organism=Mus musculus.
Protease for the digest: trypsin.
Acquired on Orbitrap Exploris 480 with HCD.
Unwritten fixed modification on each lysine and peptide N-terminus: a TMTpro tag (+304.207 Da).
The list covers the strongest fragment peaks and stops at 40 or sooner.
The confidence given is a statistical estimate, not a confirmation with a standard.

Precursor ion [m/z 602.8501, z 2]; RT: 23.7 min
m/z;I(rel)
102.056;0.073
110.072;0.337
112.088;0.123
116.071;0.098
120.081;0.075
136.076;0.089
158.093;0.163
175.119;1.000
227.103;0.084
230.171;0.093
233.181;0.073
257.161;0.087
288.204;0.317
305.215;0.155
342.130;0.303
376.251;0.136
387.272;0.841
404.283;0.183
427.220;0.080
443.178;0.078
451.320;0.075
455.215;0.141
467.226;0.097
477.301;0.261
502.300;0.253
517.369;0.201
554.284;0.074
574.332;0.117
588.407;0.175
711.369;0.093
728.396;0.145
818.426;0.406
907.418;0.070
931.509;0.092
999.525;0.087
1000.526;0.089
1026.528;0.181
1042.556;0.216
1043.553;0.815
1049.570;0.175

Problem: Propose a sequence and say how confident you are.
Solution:
1) ATPEDLVR - 0.99

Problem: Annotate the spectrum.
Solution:
ion	m/z
y1	175.12
y3	387.27
b5	818.43
internal-PED	342.13
b2	477.30
y4	502.30
y1-NH3	158.09
tag ion	305.22
y6	728.40
internal-PEDL	455.22
b1	376.25
R-NH3 immonium	112.09
y6-NH3	711.37
b6	931.51
y2-NH3	257.16
internal-PE	227.10
internal-TPED	443.18
internal-PEDLV	554.28
E immonium	102.06

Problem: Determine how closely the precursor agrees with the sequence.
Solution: +6.0 ppm, based on a calculated m/z of 602.8465.